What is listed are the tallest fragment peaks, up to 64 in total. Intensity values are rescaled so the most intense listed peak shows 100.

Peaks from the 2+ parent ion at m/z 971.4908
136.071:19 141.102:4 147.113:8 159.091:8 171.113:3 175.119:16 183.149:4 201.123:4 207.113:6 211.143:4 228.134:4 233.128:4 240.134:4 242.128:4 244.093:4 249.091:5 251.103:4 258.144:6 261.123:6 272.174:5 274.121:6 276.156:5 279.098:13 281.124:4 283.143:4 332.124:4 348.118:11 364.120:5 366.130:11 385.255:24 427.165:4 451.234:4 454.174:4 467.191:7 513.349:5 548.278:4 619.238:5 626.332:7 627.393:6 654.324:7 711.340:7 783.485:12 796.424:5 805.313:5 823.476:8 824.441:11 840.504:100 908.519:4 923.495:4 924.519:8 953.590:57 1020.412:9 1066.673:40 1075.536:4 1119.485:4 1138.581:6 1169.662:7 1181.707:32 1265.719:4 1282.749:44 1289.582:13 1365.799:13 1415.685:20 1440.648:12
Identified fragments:
IG internal 171.113
y1 175.119
PL-CO internal 183.149
PL internal 211.143
IGG internal 228.134
M[Oxidation]T internal 249.091
a2 251.103
b2 279.098
b3-H2O 348.118
M[Oxidation]TD internal 364.120
b3 366.130
y3 385.255
y4 513.349
y5 627.393
y7 783.485
y8-NH3 823.476
y8 840.504
y9 953.590
y10 1066.673
y11 1181.707
y12-NH3 1265.719
y12 1282.749
Peptide call: YDSFM[Oxidation]TDLIGGVNKPLR
Posterior probability: 99%
Modifications: oxidation on M5; Chemical formula: C86H136N22O27S; Calculated mass: 1940.9666 Da; Share of listed intensity explained: 60%; Backbone bonds with an ion: 12 of 16; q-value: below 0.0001; Precursor neutral mass: 1940.967 Da

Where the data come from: The biological source of the sample is Schistosoma mansoni. Experimental condition: material: male head; time: adult, 45 days after mouse infection; sex: male. Protein digestion was performed with trypsin.